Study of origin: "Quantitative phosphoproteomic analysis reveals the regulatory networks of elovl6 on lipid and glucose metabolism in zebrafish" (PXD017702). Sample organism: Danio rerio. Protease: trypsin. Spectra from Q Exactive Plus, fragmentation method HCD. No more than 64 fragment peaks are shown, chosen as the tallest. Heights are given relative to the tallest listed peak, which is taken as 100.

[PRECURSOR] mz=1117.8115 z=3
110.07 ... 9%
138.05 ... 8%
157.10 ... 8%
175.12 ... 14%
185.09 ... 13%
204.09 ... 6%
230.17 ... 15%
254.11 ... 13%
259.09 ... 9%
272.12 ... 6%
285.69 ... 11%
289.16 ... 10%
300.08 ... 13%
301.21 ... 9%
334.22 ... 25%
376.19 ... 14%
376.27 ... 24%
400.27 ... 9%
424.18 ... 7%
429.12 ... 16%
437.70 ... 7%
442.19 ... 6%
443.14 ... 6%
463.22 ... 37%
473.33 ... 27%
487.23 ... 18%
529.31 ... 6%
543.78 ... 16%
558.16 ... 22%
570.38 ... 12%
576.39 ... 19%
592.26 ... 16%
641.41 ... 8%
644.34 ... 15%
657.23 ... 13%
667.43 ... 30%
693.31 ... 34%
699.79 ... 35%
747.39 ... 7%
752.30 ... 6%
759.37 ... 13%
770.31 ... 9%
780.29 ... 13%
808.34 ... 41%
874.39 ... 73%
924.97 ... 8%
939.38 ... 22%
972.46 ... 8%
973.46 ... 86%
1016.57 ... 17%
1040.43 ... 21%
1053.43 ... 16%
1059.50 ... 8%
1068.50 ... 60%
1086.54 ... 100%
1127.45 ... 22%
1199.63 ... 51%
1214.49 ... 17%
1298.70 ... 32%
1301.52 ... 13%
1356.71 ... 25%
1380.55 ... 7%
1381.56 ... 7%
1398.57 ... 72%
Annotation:
y1 175.12
y2 289.16
y3 376.19
y4 463.22
y5 592.26
y6 693.31
y7 808.34
y8 939.38
y9 1040.43
y10 1127.45
y11 1214.49
y12 1301.52
y13 1398.57
y13(2+) 699.79
b1 301.21
b2 400.27
b3 529.31
b4 644.34
b5 759.37
b6 874.39
b7 973.46
b8 1086.54
b9 1199.63
b10 1298.70
y13-18 1380.55
int PS-28 157.10
int PS 185.09
int PSS-18 254.11
int EE 259.09
int PSS 272.12
tag ion 230.17
y13-18 13C 1381.56
Assignment: (+229.16)-AVEDDDVLLVDS(+79.97)DEEPSSSTMDTESSNR (0.99)
Precursor mass error: +1.6 ppm; Matched intensity: 64%; Bonds covered: 23 of 27; Species: Danio rerio